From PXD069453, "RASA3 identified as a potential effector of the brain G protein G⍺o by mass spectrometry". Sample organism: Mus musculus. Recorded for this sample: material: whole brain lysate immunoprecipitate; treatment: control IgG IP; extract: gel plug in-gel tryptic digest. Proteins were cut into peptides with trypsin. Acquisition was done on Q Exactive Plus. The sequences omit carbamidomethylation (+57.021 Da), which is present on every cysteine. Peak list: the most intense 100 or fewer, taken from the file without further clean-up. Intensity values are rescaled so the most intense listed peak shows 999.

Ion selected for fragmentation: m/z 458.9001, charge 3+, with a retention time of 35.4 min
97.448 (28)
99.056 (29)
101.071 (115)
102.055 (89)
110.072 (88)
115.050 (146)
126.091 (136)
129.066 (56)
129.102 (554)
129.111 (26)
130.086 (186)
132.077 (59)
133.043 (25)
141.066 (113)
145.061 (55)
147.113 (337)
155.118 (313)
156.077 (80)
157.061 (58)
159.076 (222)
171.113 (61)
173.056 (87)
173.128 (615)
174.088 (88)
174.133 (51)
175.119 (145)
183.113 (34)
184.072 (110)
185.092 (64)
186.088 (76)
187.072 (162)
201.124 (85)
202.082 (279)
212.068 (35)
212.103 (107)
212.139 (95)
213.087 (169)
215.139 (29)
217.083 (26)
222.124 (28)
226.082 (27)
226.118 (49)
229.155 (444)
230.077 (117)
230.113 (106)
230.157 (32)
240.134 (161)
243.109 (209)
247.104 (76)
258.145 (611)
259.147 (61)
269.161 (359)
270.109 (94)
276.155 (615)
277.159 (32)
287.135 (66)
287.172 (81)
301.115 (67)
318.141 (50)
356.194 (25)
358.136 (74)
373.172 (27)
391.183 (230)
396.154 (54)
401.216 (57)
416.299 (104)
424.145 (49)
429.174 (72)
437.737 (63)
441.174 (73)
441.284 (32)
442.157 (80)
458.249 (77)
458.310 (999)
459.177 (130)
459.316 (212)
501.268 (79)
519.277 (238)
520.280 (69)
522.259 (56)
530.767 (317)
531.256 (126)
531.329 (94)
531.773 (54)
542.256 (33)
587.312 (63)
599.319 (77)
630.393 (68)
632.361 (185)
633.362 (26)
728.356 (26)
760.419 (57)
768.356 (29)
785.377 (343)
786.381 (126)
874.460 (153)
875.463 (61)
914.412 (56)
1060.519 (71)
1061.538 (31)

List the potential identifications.
GGSLGENQIKDEK
Probability correct: 99%

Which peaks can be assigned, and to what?
101.07 [Q immonium], 102.06 [E immonium], 115.05 [b2], 129.10 [y1-H2O], 130.09 [y1-NH3], 147.11 [y1], 174.09 [a3], 184.07 [b3-H2O], 202.08 [b3], 258.15 [y2-H2O], 259.15 [y2-H2O isotope], 276.16 [y2], 277.16 [y2 isotope], 301.12 [GEN internal], 356.19 [NQI internal], 373.17 [y3-H2O], 391.18 [y3], 429.17 [GENQ internal], 437.74 [y7++], 501.27 [y4-H2O], 519.28 [y4], 520.28 [y4 isotope], 522.26 [y9-NH3++], 530.77 [y9++], 587.31 [y10++], 632.36 [y5], 633.36 [y5 isotope], 760.42 [y6], 874.46 [y7], 875.46 [y7 isotope], 1060.52 [y9]